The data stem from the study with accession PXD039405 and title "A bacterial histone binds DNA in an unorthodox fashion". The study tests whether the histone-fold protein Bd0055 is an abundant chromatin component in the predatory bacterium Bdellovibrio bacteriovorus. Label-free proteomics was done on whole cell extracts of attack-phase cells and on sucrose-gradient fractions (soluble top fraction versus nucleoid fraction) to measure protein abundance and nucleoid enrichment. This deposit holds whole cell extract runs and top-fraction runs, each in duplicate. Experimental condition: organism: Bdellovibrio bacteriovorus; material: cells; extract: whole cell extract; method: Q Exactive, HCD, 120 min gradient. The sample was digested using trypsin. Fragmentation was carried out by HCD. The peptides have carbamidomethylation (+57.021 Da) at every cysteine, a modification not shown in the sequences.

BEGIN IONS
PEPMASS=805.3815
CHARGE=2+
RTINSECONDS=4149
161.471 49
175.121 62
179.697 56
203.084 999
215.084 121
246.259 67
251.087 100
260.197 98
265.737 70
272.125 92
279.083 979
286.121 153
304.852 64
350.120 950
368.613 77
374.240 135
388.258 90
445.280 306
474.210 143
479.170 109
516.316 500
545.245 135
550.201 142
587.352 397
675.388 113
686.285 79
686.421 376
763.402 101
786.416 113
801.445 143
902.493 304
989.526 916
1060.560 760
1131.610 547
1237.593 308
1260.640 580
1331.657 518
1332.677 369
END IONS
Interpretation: M(ox)MAEAASTDVAAGQIK
Est. probability: 80%
Other possibilities: MM(ox)AEAASTDVAAGQIK (20%)
From protein: Outer membrane protein (B9G79_05480, A0A1Z3ND74)
Precursor neutral mass: 1608.748 Da
Labelled peaks under the best match: int. MA (203.084), b2-CH4SO (215.084), a2 (251.087), y2 (260.197), int. AEA (272.125), b2 (279.083), b3-CH4SO (286.121), b3 (350.120), y3 (388.258), y4 (445.280), b4 (479.170), y5 (516.316), b5 (550.201), y6 (587.352), y7 (686.421), y8 (801.445), y9 (902.493), y10 (989.526), y11 (1060.560), y12 (1131.610), y13 (1260.640)